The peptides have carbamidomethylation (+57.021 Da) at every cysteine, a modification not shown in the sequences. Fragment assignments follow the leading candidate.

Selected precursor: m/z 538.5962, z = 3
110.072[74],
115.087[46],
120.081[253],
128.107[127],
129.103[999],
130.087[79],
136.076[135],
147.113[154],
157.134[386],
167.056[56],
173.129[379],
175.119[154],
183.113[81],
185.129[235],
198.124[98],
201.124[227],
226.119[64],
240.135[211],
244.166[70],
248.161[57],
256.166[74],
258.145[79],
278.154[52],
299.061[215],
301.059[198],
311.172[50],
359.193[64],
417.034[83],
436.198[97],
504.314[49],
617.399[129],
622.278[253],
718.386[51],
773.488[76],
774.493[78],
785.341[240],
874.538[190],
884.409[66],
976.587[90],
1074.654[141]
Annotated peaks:
imm Y	136.076
y1	175.119
b2-H2O	240.135
b2	258.145
b3-H2O	311.172
y3	436.198
y4	622.278
y5	785.341
y6	884.409
Best match: EKATGDKVYWTCR [high]
Modifications: only the fixed ones
Matched intensity: 21%
Bond coverage: 6 of 12
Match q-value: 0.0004
Protein's organism: Mus musculus

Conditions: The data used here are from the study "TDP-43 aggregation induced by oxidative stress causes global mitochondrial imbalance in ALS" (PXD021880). The origin of the sample is Mus musculus. Protein digestion was performed with trypsin. Analysis was carried out on Q Exactive HF. The software merged each recognised isotope cluster into one peak at charge 1.